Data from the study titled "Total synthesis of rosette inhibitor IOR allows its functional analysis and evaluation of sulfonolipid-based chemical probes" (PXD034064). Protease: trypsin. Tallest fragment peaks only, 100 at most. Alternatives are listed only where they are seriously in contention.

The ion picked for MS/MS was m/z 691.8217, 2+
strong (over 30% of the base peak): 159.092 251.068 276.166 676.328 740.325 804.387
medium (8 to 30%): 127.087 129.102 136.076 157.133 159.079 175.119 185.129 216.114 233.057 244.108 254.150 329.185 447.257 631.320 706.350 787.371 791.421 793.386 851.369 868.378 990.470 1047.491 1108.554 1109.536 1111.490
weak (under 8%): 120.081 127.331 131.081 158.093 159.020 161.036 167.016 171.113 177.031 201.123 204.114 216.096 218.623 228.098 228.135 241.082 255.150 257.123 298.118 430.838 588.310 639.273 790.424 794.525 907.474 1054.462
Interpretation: ASLGWQTTM(+15.99)DTR
Est. probability: 99%
Alternatives: none in contention
Mods: oxidation on M9
Precursor neutral mass: 1381.629 Da
Stretches of unproven order: A1-S2, T8-D10
Marked peaks: 131.081 a2, 158.093 y1-NH3, 159.079 b2, 159.092 immonium W, 175.119 y1, 254.150 b3-H2O, 276.166 y2, 329.185 b4, 639.273 y5, 676.328 y6-CH4SO, 740.325 y6, 804.387 y7-CH4SO, 851.369 y7-NH3, 868.378 y7, 990.470 y8-CH4SO, 1047.491 y9-CH4SO, 1054.462 y8, 1111.490 y9